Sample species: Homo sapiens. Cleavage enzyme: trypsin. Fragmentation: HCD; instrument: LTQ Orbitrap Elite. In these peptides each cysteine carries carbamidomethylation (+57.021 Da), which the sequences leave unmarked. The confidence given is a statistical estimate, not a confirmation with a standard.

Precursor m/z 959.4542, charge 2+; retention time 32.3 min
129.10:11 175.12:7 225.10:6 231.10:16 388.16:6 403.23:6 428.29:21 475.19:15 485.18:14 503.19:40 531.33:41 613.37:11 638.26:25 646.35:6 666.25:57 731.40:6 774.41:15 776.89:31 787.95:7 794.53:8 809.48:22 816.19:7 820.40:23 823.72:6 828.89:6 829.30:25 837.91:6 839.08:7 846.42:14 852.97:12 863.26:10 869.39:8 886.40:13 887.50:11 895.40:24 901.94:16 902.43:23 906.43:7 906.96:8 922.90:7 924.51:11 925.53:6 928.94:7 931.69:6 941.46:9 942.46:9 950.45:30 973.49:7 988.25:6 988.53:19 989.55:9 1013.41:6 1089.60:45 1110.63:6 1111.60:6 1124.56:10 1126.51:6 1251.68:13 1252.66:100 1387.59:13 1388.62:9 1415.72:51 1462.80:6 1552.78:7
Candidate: DYSHYYTTIQDLRDK
Reliability: 99%
Chemical formula: C85H124N22O29; Precursor error: +1.8 ppm; Matched intensity: 63%; Bond coverage: 13 of 14; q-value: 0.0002; Protein: Keratin, type I cytoskeletal 19 (KRT19, P08727); Observed mass: 1916.894 Da; Order not fixed by the main ion series: L12-R13
Matched peaks:
- y4+, 531.33
- y5+, 646.35
- y6+, 774.41
- y7+, 887.50
- y8+, 988.53
- y9+, 1089.60
- y10+, 1252.66
- y11+, 1415.72
- y12+, 1552.78
- y12++, 776.89
- y13++, 820.40
- y14++, 901.94
- b4+, 503.19
- b5+, 666.25
- b6+, 829.30
- b11+, 1387.59
- b13++, 828.89
- b14++, 886.40
- y1-H2O+, 129.10
- b4-H2O+, 485.18
- b8-H2O+, 1013.41
- a4+, 475.19
- a5+, 638.26
- precursor-H2O++, 950.45
- int SH, 225.10
- int YSH, 388.16